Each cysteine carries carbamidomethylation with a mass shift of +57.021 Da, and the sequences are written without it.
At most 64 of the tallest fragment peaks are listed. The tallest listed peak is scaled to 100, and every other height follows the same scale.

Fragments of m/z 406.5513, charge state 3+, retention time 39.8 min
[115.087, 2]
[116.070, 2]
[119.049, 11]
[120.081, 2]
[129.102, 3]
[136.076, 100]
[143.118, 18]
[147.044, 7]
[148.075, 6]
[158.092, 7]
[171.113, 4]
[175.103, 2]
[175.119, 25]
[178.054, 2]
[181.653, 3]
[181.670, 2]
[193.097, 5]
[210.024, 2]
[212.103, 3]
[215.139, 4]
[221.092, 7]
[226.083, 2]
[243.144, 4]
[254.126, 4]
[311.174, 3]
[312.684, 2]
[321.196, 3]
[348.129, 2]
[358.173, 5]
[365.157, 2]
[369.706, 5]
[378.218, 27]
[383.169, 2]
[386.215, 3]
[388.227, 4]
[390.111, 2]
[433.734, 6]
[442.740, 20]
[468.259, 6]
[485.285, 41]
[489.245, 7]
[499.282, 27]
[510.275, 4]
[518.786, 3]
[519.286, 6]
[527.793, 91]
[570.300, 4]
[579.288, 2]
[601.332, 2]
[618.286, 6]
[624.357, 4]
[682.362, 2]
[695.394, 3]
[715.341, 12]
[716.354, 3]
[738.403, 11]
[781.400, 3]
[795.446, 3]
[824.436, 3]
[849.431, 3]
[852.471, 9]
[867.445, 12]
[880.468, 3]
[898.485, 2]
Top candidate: YGLENRPGGVR
Conf.: near certain, 99%
Modifications: none; Formula: C52H84N18O16; Precursor mass error: +0.7 ppm; Explained intensity: 76%; Bond coverage: 8 of 10; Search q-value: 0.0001; Measured neutral mass: 1216.632 Da; Stretches of unproven order: G8-V10
Peak labels: imm Y 136.076; y10^2 527.793; y5 485.285; y7^2 378.218; y9^2 499.282; y1 175.119; y8^2 442.740; GL-CO internal 143.118; y8-NH3 867.445; y7-NH3 738.403; b2 221.092; y1-NH3 158.092; y5-NH3 468.259; y8-H2O^2 433.734; y10-NH3^2 519.286; y7-NH3^2 369.706; a2 193.097; GL internal 171.113; y4 388.227; y5^2 243.144; y6-NH3 624.357; PGGV internal 311.174; y6^2 321.196; y10-H2O^2 518.786; PGG internal 212.103; y6-NH3^2 312.684

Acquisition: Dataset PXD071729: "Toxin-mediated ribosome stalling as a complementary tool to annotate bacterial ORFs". The sample is from Mycobacterium tuberculosis H37Rv. Digestion: trypsin. Data acquired on Orbitrap Eclipse.